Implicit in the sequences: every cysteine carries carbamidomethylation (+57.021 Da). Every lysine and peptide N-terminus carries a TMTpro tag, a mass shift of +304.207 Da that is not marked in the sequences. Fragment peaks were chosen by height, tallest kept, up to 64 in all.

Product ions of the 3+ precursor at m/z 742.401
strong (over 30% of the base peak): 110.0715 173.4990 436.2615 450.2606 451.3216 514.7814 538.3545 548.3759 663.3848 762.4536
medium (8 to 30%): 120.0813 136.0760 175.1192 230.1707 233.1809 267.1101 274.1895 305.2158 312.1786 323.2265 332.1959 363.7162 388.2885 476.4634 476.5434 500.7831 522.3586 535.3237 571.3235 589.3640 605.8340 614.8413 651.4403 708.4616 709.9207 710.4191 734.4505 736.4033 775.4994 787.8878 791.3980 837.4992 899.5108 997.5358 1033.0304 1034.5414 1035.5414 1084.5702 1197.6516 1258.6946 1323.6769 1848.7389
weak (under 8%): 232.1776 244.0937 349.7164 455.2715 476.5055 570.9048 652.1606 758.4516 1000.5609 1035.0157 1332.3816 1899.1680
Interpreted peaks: 451.3216 y(1) +K, 538.3545 y(2) +S, 651.4403 y(3) +I, 708.4616 y(4) +G, 837.4992 y(5) +E, 997.5358 y(6) +C, 1084.5702 y(7) +S, 1197.6516 y(8) +L, 436.2615 b(1) +M, 535.3237 b(2) +V, 663.3848 b(3) +Q, 762.4536 b(4) +V, 899.5108 b(5) +H, 450.2606 b(5)(2+), 514.7814 b(6)(2+) +E, 571.3235 b(7)(2+) +L, 614.8413 b(8)(2+) +S, 787.8878 b(11)(2+) +CEG, 605.8340 b(8)-18(2+), 736.4033 precursor-18(3+), 267.1101 internal-HE, 110.0715 imm H, 305.2158 tag ion
Proposed sequence: MVQVHELSCEGISK [0.99]
Modifications: only the fixed ones
Elemental formula: C83[13C]14H163N21[15N]4O29S2
Theoretical neutral mass: 2224.1841 Da
Protein: Protein transport protein Sec23B (Sec23b, Q9D662)
Location: 172-185
Measured neutral mass: 2224.181 Da
Residues whose order the peaks leave open: none

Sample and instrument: Species: Mus musculus. The peptides come from proteins digested with trypsin. The mass spectrometer used was Orbitrap Fusion, with HCD as the fragmentation method.